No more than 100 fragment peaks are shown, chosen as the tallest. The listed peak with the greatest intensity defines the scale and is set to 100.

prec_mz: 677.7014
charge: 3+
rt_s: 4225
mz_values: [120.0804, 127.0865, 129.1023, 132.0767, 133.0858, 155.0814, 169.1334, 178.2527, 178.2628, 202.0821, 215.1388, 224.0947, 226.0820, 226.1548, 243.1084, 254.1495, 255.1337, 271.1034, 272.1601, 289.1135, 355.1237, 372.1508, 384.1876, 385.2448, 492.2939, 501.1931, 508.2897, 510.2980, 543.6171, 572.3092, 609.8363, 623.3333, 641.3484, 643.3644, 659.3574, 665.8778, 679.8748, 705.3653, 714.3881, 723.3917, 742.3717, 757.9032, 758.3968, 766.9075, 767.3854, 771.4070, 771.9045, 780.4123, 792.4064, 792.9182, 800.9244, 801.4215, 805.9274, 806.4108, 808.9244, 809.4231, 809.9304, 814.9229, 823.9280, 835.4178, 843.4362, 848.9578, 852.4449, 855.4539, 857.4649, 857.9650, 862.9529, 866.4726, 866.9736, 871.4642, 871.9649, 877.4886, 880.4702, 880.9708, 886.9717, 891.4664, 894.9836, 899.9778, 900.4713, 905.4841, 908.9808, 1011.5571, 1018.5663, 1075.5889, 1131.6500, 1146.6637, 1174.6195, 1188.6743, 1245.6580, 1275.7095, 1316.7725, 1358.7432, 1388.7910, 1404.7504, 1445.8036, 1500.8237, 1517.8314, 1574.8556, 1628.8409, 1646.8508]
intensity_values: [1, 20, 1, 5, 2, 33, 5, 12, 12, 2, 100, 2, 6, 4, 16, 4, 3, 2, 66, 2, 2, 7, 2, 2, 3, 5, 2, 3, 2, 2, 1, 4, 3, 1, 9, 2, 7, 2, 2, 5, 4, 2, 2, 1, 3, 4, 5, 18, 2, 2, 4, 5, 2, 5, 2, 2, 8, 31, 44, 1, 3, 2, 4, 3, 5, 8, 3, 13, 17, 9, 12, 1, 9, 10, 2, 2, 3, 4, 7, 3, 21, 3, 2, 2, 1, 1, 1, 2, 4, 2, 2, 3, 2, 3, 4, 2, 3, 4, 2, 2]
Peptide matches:
1) NQEEKILRYALSNSIGPV | high
Calculated monoisotopic mass: 2030.0797 Da | Error: +1.3 ppm | Matched intensity: 70% | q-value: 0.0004 | Source protein: Nidogen-1 (NID1, P14543)
Assigned peaks:
mz,ion
215.14,y2
272.16,y3
823.93,b14++
155.08,internal GP
814.92,b14-H2O++
908.98,b16++
127.09,internal GP-CO
780.41,b13++
243.11,b2
871.96,b15-NH3++
880.97,b15++ iso1
871.46,b15-H2O++
880.47,b15++
900.47,b16-NH3++
372.15,b3
679.87,b11++
226.08,b2-NH3
501.19,b4
723.39,b12++
857.46,y9
771.90,b13-NH3++
254.15,y3-H2O
771.41,b13-H2O++
623.33,b10++
899.98,b16-H2O++
1245.66,b10
742.37,b6
1358.74,b11
1011.56,b8
855.45,b7
714.39,b12-H2O++
202.08,internal SN
1646.85,b14
1628.84,b14-H2O
289.11,internal SNS
385.24,y4
355.12,b3-NH3
271.10,internal SNS-H2O
1174.62,b9

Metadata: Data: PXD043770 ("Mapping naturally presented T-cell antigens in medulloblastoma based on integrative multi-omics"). Organism(s): Homo sapiens. Experimental condition: material: brain tumor tissue; clinical group: medulloblastoma; extract: HLA class II immunoprecipitation (Tü39 and L243). Measurement was carried out with no protease digestion. The instrument was Orbitrap Fusion Lumos, and the fragmentation method was HCD.